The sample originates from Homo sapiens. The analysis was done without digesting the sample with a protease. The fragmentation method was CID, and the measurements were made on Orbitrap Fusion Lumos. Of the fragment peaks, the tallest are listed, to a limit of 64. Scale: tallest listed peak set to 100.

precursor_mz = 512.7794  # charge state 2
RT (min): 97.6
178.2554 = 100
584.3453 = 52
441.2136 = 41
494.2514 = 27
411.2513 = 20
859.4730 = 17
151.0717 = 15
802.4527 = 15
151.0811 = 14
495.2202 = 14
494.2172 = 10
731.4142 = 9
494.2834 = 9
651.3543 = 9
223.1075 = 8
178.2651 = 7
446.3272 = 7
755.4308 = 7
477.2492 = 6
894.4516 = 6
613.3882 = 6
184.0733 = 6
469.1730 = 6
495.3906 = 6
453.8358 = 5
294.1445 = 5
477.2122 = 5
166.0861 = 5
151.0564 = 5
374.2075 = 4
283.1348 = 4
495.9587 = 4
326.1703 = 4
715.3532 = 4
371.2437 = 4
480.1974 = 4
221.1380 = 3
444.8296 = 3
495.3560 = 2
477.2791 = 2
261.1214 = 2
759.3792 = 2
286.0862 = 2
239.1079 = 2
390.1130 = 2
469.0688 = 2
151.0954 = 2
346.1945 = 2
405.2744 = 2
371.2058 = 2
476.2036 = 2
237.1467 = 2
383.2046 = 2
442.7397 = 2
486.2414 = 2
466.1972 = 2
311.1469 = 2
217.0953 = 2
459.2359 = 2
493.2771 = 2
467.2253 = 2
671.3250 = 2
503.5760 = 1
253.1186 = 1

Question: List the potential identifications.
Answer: YPIPIFAGF (0.99)

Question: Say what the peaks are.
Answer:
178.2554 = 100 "unknown"
584.3453 = 52 "b5"
441.2136 = 41 "y4"
494.2514 = 27 "unknown"
411.2513 = 20 "unknown"
859.4730 = 17 "b8"
151.0717 = 15 "unknown"
802.4527 = 15 "b7"
151.0811 = 14 "unknown"
495.2202 = 14 "unknown"
494.2172 = 10 "unknown"
731.4142 = 9 "b6"
494.2834 = 9 "unknown"
651.3543 = 9 "y6"
223.1075 = 8 "y2"
178.2651 = 7 "unknown"
446.3272 = 7 "unknown"
755.4308 = 7 "unknown"
477.2492 = 6 "unknown"
894.4516 = 6 "unknown"
613.3882 = 6 "unknown"
184.0733 = 6 "unknown"
469.1730 = 6 "unknown"
495.3906 = 6 "unknown"
453.8358 = 5 "unknown"
294.1445 = 5 "y3"
477.2122 = 5 "unknown"
166.0861 = 5 "y1"
151.0564 = 5 "unknown"
374.2075 = 4 "b3"
283.1348 = 4 "unknown"
495.9587 = 4 "unknown"
326.1703 = 4 "unknown"
715.3532 = 4 "unknown"
371.2437 = 4 "unknown"
480.1974 = 4 "unknown"
221.1380 = 3 "unknown"
444.8296 = 3 "unknown"
495.3560 = 2 "unknown"
477.2791 = 2 "unknown"
261.1214 = 2 "b2"
759.3792 = 2 "unknown"
286.0862 = 2 "unknown"
239.1079 = 2 "unknown"
390.1130 = 2 "unknown"
469.0688 = 2 "unknown"
151.0954 = 2 "unknown"
346.1945 = 2 "unknown"
405.2744 = 2 "unknown"
371.2058 = 2 "unknown"
476.2036 = 2 "unknown"
237.1467 = 2 "unknown"
383.2046 = 2 "unknown"
442.7397 = 2 "unknown"
486.2414 = 2 "unknown"
466.1972 = 2 "unknown"
311.1469 = 2 "unknown"
217.0953 = 2 "unknown"
459.2359 = 2 "unknown"
493.2771 = 2 "unknown"
467.2253 = 2 "unknown"
671.3250 = 2 "unknown"
503.5760 = 1 "unknown"
253.1186 = 1 "unknown"

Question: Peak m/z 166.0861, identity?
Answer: m/z 166.0861 = y1; the last residue (F), charge 1+.

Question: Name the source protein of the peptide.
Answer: Synaptic vesicular amine transporter (SLC18A2, Q05940), residues 158 to 166.